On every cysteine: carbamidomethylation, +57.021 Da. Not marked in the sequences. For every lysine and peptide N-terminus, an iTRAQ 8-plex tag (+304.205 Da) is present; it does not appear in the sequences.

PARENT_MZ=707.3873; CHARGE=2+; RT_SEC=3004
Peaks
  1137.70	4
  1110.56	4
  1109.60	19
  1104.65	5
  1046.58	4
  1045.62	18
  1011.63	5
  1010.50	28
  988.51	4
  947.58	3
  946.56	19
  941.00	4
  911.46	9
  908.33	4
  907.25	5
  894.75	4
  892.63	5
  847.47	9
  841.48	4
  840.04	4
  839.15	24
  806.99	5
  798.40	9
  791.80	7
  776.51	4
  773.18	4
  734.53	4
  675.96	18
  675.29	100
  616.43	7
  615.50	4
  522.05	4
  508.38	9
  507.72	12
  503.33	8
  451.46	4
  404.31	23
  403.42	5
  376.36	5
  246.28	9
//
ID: VVLFEM[Oxidation]EAR
Confidence in the match: high, 99%
Next best: none
Modified residues: oxidation on M6
Formula: C56[13C]7H104N15[15N]O18S
Monoisotopic mass: 1412.7640 Da
Intensity explained: 24%
Bonds covered: 5 of 8
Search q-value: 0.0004
Residues the ladder does not order: F4-E5, M6-E7, A8-R9
Annotated peaks:
| m/z | ion |
|---|---|
| 246.28 | y2 |
| 798.40 | y6 |
| 911.46 | y7 |
| 1010.50 | y8 |
| 404.31 | b1 |
| 503.33 | b2 |
| 616.43 | b3 |
| 892.63 | b5 |
| 376.36 | a1 |

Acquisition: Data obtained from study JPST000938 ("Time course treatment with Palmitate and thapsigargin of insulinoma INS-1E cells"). The sample material stems from Rattus rattus. Experimental condition: material: INS-1E insulinoma cells; strain: INS-1E. The protease used was trypsin. Instrument and fragmentation method: LTQ Orbitrap Velos, CID. The fragment scans are low resolution (about ±0.5 m/z).